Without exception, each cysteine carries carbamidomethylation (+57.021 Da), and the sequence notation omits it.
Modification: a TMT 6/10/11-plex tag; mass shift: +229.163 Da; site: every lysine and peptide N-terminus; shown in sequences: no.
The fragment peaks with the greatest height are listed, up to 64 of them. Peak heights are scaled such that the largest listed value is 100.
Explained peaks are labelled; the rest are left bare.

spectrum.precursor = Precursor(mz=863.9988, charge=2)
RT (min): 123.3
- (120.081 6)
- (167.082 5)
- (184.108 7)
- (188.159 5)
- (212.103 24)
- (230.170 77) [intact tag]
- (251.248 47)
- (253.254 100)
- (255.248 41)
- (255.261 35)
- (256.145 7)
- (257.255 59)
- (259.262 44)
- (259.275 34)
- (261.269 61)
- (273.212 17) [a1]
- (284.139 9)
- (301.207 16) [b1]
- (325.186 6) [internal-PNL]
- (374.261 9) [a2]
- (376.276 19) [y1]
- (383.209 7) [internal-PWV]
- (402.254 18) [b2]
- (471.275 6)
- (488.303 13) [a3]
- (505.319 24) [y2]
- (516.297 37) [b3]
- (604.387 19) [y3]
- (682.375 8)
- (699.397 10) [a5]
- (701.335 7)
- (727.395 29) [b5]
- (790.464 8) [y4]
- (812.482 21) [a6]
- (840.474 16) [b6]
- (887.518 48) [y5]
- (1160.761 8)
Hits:
#1 ATNPNLPWVEK | 99%
PTMs: only the fixed ones
Molecular formula: C74[13C]8H129N17[15N]2O21
Calculated mass: 1725.9820 Da
Precursor error: +0.6 ppm
Matched intensity: 44%
Backbone bonds with an ion: 9 of 10
Protein: Replication factor C subunit 3/5 (MGAL_10B072832, A0A8B6FGW8)

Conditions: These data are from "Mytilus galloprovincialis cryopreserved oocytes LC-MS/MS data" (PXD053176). The sample was obtained from Mytilus galloprovincialis. Conditions of this sample: material: oocytes; multiplexed conditions: seawater control, DMSO 1.5 M, ethylene glycol 1.5 M, each cryoprotectant with flash freezing or monitored slow freezing; fraction: 6. Digested with trypsin. Recorded on LTQ Orbitrap Elite.